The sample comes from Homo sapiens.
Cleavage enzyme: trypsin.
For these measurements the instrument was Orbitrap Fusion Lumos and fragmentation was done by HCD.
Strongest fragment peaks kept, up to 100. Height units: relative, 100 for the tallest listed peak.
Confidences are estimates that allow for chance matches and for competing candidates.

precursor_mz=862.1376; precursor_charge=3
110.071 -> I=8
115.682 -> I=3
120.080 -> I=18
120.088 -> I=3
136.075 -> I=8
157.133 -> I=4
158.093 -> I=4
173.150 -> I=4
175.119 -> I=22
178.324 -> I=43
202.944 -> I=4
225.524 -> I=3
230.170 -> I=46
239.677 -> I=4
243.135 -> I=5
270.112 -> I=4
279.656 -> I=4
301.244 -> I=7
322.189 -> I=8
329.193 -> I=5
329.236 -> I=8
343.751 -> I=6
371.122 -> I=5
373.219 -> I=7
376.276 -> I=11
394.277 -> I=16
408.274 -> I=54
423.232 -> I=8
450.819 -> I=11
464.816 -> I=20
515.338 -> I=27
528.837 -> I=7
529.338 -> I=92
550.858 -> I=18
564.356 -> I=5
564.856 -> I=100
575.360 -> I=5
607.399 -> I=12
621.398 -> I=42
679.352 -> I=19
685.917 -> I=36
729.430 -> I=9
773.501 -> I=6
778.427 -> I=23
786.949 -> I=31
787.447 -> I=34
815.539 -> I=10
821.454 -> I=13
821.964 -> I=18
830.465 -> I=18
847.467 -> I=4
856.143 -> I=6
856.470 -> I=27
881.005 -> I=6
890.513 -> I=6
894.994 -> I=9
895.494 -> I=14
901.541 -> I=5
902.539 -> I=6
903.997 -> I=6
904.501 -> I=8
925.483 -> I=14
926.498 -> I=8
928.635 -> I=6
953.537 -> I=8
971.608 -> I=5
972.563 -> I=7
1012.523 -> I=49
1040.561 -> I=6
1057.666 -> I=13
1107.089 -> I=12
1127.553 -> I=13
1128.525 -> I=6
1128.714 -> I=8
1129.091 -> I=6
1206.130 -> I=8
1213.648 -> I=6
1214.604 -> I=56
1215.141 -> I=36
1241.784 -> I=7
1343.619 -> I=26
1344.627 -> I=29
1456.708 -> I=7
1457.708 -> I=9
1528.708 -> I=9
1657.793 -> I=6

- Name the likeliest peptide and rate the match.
  - [TMT6plex]-VK[TMT6plex]EIEAIESDSFVQQTFR | 0.99

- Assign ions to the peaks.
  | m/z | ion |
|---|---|
| 120.080 | imm(F) |
| 158.093 | y1-NH3 |
| 175.119 | y1 |
| 230.170 | intact tag |
| 243.135 | internal-EI |
| 301.244 | a1 |
| 322.189 | y2 |
| 329.236 | b1 |
| 343.751 | b2++ |
| 408.274 | b3++ |
| 423.232 | y3 |
| 464.816 | b4++ |
| 529.338 | b5++ |
| 564.856 | b6++ |
| 621.398 | b7++ |
| 679.352 | y5 |
| 685.917 | b8++ |
| 729.430 | b9++ |
| 778.427 | y6 |
| 786.949 | b10++ |
| 787.447 | b10++ iso1 |
| 815.539 | b3 |
| 821.454 | b11-H2O++ |
| 821.964 | b11-NH3++ |
| 830.465 | b11++ |
| 856.143 | prec-H2O+++ |
| 856.470 | prec-NH3+++ |
| 894.994 | b12-H2O++ |
| 895.494 | b12-NH3++ |
| 903.997 | b12++ |
| 904.501 | b12++ iso1 |
| 925.483 | y7 |
| 928.635 | b4 |
| 953.537 | b13++ |
| 1012.523 | y8 |
| 1057.666 | b5 |
| 1127.553 | y9 |
| 1128.714 | b6 |
| 1214.604 | y10 |
| 1241.784 | b7 |
| 1343.619 | y11 |
| 1344.627 | y11 iso1 |
| 1456.708 | y12 |
| 1457.708 | y12 iso1 |

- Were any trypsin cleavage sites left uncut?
  Missed cleavage count: 1; located after K2.

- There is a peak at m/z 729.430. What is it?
  m/z 729.430 represents b9++, namely the first 9 residues (VKEIEAIES), charge 2+.

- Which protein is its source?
  Serine/Arginine-related protein 53 (RSRC1, Q96IZ7), residues 229 to 246.

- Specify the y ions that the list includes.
  y1, y2, y3, y5, y6, y7, y8, y9, y10, y11 and y12.